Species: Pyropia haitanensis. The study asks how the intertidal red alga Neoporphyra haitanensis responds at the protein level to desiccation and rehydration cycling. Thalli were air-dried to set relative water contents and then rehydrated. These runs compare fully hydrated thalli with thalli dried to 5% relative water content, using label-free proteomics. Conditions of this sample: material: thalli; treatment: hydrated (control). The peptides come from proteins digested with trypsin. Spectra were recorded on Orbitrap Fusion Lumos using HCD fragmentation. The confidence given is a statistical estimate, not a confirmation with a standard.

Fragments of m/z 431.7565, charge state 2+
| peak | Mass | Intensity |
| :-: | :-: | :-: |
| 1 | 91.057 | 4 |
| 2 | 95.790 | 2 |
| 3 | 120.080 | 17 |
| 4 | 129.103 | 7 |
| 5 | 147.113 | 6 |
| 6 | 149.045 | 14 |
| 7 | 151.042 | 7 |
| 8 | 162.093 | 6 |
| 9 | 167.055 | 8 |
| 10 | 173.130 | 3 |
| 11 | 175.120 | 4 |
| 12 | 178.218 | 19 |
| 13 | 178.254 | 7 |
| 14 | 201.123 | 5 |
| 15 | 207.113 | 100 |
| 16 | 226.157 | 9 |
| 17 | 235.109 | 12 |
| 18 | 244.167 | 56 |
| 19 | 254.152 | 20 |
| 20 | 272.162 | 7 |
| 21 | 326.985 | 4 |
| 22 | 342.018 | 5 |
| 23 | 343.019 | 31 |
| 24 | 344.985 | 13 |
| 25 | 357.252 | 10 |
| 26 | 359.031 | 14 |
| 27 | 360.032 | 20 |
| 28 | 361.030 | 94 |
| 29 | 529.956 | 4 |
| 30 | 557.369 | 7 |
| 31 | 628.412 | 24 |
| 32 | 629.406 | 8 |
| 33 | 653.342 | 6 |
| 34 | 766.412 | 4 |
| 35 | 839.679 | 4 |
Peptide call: SFATVLPK
Confidence: confident
Modifications: none
Formula: C41H67N9O11
Intensity explained: 51%
Bond coverage: 5 of 7
Source protein: Uncharacterized protein (I4F81_000088, A0ACC3BI90)
Protein positions: 174-181
Precursor neutral mass: 861.498 Da
Residues whose order the peaks leave open: S1-F2, T4-V5
Interpreted peaks: 147.113 is y1; 244.167 is y2; 357.252 is y3; 557.369 is y5; 628.412 is y6; 235.109 is b2; 129.103 is y1-18; 226.157 is y2-18; 207.113 is a2; 173.130 is internal TV-28; 201.123 is internal TV; 254.152 is internal ATV-18; 272.162 is internal ATV; 120.080 is imm(F)